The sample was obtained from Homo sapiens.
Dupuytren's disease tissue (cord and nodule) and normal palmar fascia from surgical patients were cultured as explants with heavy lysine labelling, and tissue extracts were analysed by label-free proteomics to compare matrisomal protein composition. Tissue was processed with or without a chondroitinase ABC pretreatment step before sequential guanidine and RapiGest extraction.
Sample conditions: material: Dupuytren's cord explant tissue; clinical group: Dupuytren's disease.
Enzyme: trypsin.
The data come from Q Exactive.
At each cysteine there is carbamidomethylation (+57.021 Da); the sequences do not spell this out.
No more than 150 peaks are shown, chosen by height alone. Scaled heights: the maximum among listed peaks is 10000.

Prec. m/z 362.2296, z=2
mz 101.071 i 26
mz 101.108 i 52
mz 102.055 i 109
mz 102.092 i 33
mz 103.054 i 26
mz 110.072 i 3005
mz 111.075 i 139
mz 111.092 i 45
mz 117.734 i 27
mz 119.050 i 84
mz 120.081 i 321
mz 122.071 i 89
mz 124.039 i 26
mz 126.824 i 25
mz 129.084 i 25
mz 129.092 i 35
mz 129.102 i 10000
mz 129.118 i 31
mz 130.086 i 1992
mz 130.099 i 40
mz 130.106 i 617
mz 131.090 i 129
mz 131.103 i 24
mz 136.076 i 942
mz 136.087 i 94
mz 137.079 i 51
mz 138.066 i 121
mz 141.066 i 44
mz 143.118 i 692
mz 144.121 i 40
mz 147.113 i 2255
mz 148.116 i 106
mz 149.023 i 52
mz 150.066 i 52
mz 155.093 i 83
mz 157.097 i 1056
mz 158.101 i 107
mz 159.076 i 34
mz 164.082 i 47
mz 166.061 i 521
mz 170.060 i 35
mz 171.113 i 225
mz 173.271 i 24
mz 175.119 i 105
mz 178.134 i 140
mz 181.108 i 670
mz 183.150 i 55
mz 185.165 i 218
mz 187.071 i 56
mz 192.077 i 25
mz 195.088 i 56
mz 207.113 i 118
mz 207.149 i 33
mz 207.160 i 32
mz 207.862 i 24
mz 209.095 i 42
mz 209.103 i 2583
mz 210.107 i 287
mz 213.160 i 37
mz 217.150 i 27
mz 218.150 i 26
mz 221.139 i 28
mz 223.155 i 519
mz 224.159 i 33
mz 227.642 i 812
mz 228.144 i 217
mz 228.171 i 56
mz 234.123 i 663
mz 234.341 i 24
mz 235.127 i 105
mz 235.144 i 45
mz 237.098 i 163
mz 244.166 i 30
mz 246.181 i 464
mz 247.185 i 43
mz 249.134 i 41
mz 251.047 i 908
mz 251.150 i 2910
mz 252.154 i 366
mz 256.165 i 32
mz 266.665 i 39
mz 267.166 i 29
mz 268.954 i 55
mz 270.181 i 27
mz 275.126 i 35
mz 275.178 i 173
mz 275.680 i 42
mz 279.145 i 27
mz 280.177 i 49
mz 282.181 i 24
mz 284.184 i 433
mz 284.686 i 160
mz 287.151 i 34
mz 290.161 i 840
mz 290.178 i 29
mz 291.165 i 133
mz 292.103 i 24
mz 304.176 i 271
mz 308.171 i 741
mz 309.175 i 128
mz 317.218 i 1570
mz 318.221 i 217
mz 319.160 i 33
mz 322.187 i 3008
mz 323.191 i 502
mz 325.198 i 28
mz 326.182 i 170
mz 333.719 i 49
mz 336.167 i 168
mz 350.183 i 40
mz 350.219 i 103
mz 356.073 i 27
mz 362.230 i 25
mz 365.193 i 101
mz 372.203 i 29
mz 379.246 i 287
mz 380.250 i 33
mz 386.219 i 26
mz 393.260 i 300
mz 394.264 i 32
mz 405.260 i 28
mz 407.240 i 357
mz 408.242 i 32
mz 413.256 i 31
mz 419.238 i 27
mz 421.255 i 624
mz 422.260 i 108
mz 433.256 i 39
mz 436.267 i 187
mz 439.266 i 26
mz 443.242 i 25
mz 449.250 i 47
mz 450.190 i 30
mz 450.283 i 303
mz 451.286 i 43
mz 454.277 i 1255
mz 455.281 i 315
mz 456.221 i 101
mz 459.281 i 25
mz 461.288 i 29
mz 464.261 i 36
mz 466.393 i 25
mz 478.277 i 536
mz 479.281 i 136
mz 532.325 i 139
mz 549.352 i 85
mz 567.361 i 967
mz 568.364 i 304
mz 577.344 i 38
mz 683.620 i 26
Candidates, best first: {"GVLHAVK": 0.99}
Mods: none | Error: +1.0 ppm | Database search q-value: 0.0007 | Taxon: Saccharomyces cerevisiae | Precursor neutral mass: 722.445 Da | Order not shown by the fragments: none
Identified fragments:
129.102: a2
322.187: int. LHA
110.072: H immonium
251.150: int. LH
209.103: int. HA
147.113: y1
130.086: y1-NH3
317.218: y3
454.277: y4
157.097: b2
567.361: y5
227.642: y4++
308.171: int. HAV
143.118: int. AV-CO
181.108: int. HA-CO
421.255: int. VLHA
478.277: b5
223.155: int. LH-CO
323.191: int. LHA iso1
246.181: y2
284.184: y5++
252.154: int. LH iso1
407.240: b4
455.281: y4 iso1
568.364: y5 iso1
450.283: a5
379.246: a4
210.107: int. HA iso1
171.113: int. AV
185.165: int. VL-CO
228.144: y4++ iso1
318.221: y3 iso1
436.267: y4-H2O
284.686: y5++ iso1
111.075: H immonium iso1
479.281: b5 iso1
131.090: y1-NH3 iso1
309.175: int. HAV iso1
422.260: int. VLHA iso1
158.101: b2 iso1
148.116: y1 iso1
350.219: int. VLH
549.352: a6
228.171: y2-H2O
101.108: K immonium
333.719: y6++
247.185: y2 iso1
451.286: a5 iso1
144.121: int. AV-CO iso1
577.344: b6
213.160: int. VL
380.250: a4 iso1
224.159: int. LH-CO iso1
408.242: b4 iso1
270.181: b3
362.230: precursor++